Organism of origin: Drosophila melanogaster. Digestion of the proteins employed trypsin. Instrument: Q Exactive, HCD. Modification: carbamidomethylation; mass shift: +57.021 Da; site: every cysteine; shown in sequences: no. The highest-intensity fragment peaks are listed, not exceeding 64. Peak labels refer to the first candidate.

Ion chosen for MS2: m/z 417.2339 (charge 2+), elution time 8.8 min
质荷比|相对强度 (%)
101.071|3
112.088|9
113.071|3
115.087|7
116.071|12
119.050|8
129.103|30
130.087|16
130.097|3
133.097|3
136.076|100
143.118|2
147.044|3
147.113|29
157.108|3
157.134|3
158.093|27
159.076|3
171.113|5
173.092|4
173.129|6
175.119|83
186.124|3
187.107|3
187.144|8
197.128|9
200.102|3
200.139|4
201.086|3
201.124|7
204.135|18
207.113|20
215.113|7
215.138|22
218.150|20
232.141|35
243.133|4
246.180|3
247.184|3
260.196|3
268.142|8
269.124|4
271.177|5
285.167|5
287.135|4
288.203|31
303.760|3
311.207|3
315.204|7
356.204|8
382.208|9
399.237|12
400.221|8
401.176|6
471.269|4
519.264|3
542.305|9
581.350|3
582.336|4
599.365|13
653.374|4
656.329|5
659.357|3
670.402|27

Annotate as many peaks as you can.
101.071 imm. Q, 112.088 imm. R-NH3, 129.103 y1-H2O, 130.087 y1-NH3, 136.076 imm. Y, 147.113 y1, 200.139 y2-H2O, 201.124 y2-NH3, 207.113 a2, 218.150 y2, 315.204 y3, 356.204 int. AQR, 519.264 b4, 582.336 y5-NH3, 599.365 y5, 653.374 y6-NH3, 670.402 y6

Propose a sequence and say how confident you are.
  YAQRPAK, probability 0.99

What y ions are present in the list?
y1, y2, y3, y5 and y6.

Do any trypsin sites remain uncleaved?
Count: 0.